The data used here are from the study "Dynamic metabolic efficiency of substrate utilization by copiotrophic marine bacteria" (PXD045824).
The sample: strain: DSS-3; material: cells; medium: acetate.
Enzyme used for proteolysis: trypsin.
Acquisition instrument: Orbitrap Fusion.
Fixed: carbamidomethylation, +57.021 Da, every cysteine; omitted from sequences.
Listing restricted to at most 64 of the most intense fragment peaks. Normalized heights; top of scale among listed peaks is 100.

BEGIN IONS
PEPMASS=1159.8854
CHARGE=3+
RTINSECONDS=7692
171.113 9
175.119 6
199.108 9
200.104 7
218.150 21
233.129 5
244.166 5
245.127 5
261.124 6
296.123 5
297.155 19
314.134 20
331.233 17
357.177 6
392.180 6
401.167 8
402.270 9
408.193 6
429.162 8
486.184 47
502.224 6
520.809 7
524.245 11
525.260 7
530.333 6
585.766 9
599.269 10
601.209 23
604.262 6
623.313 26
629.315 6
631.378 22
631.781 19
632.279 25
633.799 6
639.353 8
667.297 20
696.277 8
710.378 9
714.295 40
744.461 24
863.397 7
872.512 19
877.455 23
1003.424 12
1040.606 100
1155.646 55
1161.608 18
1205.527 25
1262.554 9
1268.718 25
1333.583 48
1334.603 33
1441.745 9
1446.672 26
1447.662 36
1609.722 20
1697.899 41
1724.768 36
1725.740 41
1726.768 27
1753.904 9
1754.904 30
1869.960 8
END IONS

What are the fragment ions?
218.150 = y2 +AK | 331.233 = y3 +L | 402.270 = y4 +A | 530.333 = y5 +Q | 631.378 = y6 +T | 744.461 = y7 +L | 872.512 = y8 +Q | 1040.606 = y10 +PA | 520.809 = y10^2 | 1155.646 = y11 +D | 1268.718 = y12 +I | 1753.904 = y17 | 877.455 = y17^2 | 261.124 = b2 +YP | 408.193 = b3 +F | 502.224 = b8^2 | 1205.527 = b10 +MA | 1262.554 = b11 +G | 631.781 = b11^2 | 1333.583 = b12 +A | 667.297 = b12^2 | 1446.672 = b13 +L | 1609.722 = b14 +Y | 1724.768 = b15 +D | 233.129 = a2 | 171.113 = PT-28 internal | 199.108 = PT internal | 200.104 = AQ internal | 245.127 = PF internal | 296.123 = DPT-18 internal | 297.155 = PAQ internal | 314.134 = DPT internal | 392.180 = LYD internal | 401.167 = DGDI internal | 429.162 = DPTD internal | 486.184 = PTDGD internal | 599.269 = PTDGDI internal | 632.279 = b11^2 iso1

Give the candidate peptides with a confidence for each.
#1 YPFLETHDMAGALYDPTDGDIDPAQLTQALAK, confident

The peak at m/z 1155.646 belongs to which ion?
The peak at m/z 1155.646 is y11: the last 11 residues (DPAQLTQALAK), charge 1+.

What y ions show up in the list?
y2, y3, y4, y5, y6, y7, y8, y10, y11, y12 and y17.

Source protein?
Aminomethyl transferase family protein (SPO3400, Q5LN12, Ruegeria pomeroyi), residues 131 to 162.

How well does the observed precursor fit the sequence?
The deviation from the calculated m/z of 1159.8888 is -2.9 ppm.